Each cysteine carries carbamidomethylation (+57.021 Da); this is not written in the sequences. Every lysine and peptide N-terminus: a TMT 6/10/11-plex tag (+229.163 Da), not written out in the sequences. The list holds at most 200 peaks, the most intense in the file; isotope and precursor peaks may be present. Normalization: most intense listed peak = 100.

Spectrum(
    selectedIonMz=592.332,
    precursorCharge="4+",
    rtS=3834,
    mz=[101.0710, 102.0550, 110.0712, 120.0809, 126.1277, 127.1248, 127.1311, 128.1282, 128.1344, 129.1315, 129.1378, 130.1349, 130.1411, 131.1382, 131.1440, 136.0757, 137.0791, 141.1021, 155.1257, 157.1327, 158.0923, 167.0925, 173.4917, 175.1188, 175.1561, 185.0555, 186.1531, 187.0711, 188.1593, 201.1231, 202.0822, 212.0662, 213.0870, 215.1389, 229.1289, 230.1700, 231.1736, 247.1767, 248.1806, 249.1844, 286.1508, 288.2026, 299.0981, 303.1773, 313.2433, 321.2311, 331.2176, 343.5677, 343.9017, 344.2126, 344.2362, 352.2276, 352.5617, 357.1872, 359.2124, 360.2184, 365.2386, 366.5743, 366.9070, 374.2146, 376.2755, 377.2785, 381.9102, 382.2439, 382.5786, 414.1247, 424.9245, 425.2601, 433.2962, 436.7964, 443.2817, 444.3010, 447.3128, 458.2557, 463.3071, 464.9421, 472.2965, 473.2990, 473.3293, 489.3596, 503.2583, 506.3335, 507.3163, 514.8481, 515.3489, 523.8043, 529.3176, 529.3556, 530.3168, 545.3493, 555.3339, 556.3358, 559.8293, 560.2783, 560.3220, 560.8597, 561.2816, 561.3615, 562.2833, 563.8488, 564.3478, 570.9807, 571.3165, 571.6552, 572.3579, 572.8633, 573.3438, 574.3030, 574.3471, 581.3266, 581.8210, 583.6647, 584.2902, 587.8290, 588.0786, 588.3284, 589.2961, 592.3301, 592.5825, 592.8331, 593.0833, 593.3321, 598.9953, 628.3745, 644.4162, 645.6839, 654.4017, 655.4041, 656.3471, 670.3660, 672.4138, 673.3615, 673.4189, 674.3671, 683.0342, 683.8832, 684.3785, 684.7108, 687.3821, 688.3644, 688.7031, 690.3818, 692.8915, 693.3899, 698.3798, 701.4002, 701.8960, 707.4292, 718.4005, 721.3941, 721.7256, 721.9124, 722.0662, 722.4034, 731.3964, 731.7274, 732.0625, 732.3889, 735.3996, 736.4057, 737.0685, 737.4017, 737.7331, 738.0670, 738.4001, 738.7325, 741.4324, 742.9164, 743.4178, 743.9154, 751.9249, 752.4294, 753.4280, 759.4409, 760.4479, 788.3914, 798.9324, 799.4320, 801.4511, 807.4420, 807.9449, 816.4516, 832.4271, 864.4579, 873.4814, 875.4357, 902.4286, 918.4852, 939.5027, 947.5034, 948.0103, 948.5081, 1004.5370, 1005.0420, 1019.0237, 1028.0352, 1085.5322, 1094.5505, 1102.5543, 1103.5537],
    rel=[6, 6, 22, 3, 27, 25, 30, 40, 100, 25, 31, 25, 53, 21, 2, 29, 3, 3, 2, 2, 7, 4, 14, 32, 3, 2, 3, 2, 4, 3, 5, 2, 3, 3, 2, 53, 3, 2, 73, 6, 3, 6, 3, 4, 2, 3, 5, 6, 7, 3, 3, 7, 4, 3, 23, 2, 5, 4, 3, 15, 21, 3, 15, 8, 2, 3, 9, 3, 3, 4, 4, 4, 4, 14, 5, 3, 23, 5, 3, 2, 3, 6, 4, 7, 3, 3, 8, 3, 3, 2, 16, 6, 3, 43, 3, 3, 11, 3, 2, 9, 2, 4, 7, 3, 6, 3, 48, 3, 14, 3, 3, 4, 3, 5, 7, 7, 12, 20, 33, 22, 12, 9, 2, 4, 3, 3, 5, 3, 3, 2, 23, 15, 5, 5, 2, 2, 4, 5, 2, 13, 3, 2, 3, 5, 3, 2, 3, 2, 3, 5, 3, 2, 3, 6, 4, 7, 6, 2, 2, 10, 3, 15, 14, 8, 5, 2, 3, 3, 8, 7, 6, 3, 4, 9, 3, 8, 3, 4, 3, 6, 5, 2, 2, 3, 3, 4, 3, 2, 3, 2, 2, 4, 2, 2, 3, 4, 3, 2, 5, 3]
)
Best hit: ELTYQTEEDRKNILR
Estimated confidence: possible
Other contenders: ELTYQTEEDRKNLLR [possible]
Assignments (top candidate): imm(Q) 101.0710, imm(E) 102.0550, reporter ion 126.1277, reporter ion 127.1248, reporter ion 127.1311, reporter ion 128.1282, reporter ion 128.1344, reporter ion 129.1315, reporter ion 129.1378, reporter ion 130.1349, reporter ion 130.1411, reporter ion 131.1382, reporter ion 131.1440, imm(Y) 136.0757, imm(Y)+i 137.0791, y1-NH3 158.0923, y1 175.1188, tag ion 230.1700, tag ion+i 231.1736, y2 288.2026, a1 331.2176, y6^3 343.5677, y6^3+i 343.9017, y6^3+2i 344.2362, b1 359.2124, b1+i 360.2184, y7^3 381.9102, y7^3+i 382.2439, y7^3+2i 382.5786, y8^3 424.9245, y8^3+i 425.2601, y5^2 436.7964, a2 444.3010, b2 472.2965, b2+i 473.2990, y6-NH3^2 506.3335, y6^2 514.8481, y6^2+i 515.3489, a3 545.3493, b3-H2O 555.3339, b3-H2O+i 556.3358, y7-NH3^2 563.8488, y7-NH3^2+i 564.3478, y7^2 572.3579, y7^2+i 572.8633, b3 573.3438, b3+i 574.3471, prec-H2O^4 587.8290, prec-NH3^4 588.0786, prec-NH3^4+i 588.3284, prec^4 592.3301, prec^4+i 592.5825, prec^4+2i 592.8331, prec^4+3i 593.0833, y8-NH3^2 628.3745, y9-NH3^2 692.8915, y9-NH3^2+i 693.3899, y9^2 701.4002, y9^2+i 701.8960, b4-H2O 718.4005, b14^3 731.3964, b14^3+i 731.7274, b14^3+2i 732.0625, b4 736.4057, y10-H2O^2 742.9164, y10-NH3^2 743.4178, y10-NH3^2+i 743.9154, y10^2 751.9249, y10^2+i 752.4294, y11-NH3^2 807.4420, y11-NH3^2+i 807.9449, b5 864.4579, y13-NH3^2 939.5027, b6-H2O 947.5034, b7 1094.5505

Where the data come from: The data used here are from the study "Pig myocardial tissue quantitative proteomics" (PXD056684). The biological source of the sample is Sus scrofa domesticus. Conditions of this sample: strain: Large White; material: myocardial tissue. Proteolytic enzyme: trypsin. Acquired on Orbitrap Fusion with HCD.